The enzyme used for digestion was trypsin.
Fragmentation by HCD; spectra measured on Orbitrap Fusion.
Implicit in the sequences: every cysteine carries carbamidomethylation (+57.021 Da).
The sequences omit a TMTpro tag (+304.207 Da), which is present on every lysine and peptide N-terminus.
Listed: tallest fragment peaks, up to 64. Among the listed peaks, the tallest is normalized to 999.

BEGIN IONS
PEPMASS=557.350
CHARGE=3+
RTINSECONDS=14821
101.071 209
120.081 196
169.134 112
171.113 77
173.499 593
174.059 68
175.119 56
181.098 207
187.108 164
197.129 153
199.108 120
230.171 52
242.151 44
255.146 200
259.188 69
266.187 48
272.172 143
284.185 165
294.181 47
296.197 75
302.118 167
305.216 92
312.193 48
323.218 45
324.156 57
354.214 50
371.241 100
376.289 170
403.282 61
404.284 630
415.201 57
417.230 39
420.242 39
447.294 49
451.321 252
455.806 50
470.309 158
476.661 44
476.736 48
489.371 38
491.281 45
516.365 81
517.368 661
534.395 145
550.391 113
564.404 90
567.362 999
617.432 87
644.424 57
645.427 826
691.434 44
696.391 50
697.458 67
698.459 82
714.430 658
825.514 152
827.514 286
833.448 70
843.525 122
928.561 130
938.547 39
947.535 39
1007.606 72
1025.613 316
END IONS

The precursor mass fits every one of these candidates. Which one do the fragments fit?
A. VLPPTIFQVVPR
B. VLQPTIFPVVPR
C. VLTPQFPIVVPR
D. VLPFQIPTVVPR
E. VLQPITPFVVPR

VLQPTIFPVVPR, option B. The b and y ions that match come to 6 for A, 14 for B, 8 for C, 6 for D and 10 for E.

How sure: confident, 99%
Ion assignments:
- y1, 175.119
- y2, 272.172
- y3, 371.241
- y4, 470.309
- y5, 567.362
- y5^2, 284.185
- y6, 714.430
- y7, 827.514
- y8, 928.561
- y9, 1025.613
- b1, 404.284
- b2, 517.368
- b3, 645.427
- b5, 843.525
- y2-NH3, 255.146
- y3-NH3, 354.214
- y9-H2O, 1007.606
- b5-H2O, 825.514
- a1, 376.289
- a2, 489.371
- a3, 617.432
- internal-PV-CO, 169.134
- internal-PT-CO, 171.113
- internal-PT-H2O, 181.098
- internal-PV, 197.129
- internal-PT, 199.108
- internal-LQ, 242.151
- internal-PTI-H2O, 294.181
- internal-PVV, 296.197
- internal-PTI, 312.193
- imm. Q, 101.071
- imm. F, 120.081
- tag ion, 305.216